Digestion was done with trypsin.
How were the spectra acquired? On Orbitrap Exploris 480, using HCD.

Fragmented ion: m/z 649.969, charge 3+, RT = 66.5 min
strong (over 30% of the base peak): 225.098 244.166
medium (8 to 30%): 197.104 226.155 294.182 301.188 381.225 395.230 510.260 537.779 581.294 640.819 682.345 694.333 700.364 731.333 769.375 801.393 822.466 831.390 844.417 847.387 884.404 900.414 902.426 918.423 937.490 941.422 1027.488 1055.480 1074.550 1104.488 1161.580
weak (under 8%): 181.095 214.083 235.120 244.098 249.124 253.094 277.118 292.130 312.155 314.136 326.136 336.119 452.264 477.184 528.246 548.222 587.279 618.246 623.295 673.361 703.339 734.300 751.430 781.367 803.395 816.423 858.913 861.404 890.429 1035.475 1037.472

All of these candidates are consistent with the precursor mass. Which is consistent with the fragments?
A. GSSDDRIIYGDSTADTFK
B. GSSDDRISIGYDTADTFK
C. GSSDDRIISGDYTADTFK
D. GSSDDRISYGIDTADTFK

A.

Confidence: confident, 99%
Peak annotations:
m/z 214.083: b3-H2O+
m/z 294.182: y2+
m/z 336.119: int(YGD)
m/z 395.230: y3+
m/z 510.260: y4+
m/z 581.294: y5+
m/z 618.246: b6+
m/z 682.345: y6+
m/z 703.339: a7+
m/z 731.333: b7+
m/z 769.375: y7+
m/z 801.393: y14++
m/z 816.423: a8+
m/z 844.417: b8+
m/z 858.913: y15++
m/z 884.404: y8+
m/z 902.426: y16++
m/z 941.422: y9+
m/z 1104.488: y10+